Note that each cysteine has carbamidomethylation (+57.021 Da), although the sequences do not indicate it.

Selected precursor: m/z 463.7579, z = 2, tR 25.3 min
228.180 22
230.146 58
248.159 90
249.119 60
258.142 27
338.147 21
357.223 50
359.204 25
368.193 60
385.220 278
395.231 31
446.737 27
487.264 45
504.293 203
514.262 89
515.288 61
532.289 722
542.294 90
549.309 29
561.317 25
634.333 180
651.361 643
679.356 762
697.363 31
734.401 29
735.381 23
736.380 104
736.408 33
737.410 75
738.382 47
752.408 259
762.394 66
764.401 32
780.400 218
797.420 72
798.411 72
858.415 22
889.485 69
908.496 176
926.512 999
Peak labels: {"y2": 248.159, "y3": 395.231, "y4": 542.294, "b3": 385.220, "b4": 532.289, "b5": 679.356, "b6": 780.400, "y2-18": 230.146, "y6-18": 752.408, "b3-17": 368.193, "b6-18": 762.394, "a2": 228.180, "a3": 357.223, "a4": 504.293, "a5": 651.361, "p": 926.512}
Ranked matches:
1. RVEFFTK - high, 98%
Chemical formula: C44H67N11O11
Error: -1.0 ppm
Explained intensity: 77%
Backbone bonds with an ion: 4 of 6
From protein: Poly(3-hydroxyalkanoate) polymerase (CCNA_01444, A0A0H3C9D4)
Protein's organism: Caulobacter vibrioides
Stretches of unproven order: R1-E3

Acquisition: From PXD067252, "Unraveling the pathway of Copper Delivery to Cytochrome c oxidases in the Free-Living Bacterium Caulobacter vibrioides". Source species: Caulobacter vibrioides NA1000. The sample: strain: NA1000; material: whole cells. Protease: trypsin. Instrument = timsTOF Pro.